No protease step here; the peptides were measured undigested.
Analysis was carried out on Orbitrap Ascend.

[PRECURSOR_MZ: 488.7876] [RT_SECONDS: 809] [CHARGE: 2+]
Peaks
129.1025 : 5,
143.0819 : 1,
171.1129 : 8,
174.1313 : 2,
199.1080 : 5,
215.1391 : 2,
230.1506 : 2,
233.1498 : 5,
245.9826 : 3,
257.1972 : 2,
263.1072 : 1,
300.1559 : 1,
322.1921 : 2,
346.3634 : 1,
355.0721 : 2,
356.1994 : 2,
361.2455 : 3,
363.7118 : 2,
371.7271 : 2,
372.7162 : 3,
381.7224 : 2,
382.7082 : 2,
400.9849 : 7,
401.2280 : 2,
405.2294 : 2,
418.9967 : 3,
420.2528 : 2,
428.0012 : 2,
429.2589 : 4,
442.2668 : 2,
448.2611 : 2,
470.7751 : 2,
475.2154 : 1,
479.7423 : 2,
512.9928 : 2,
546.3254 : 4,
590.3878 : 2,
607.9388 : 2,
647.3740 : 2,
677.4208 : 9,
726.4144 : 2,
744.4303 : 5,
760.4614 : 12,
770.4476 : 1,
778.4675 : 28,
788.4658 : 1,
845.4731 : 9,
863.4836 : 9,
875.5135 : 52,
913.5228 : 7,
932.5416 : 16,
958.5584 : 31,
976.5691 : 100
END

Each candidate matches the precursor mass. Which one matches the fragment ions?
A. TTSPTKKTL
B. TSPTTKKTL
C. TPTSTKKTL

The answer is C. The matched b and y ions number 7 for A, 7 for B and 11 for C.

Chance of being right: 99%
Ion assignments: 171.1129 is a(2), 199.1080 is b(2), 215.1391 is y(2)-H2O, 230.1506 is int. TK, 233.1498 is y(2), 257.1972 is int. KK, 300.1559 is b(3), 361.2455 is y(3), 363.7118 is b(7)-H2O++, 372.7162 is b(7)++, 429.2589 is y(8)-H2O++, 590.3878 is y(5), 677.4208 is y(6), 726.4144 is b(7)-H2O, 744.4303 is b(7), 760.4614 is y(7)-H2O, 778.4675 is y(7), 845.4731 is b(8), 875.5135 is y(8), 976.5691 is p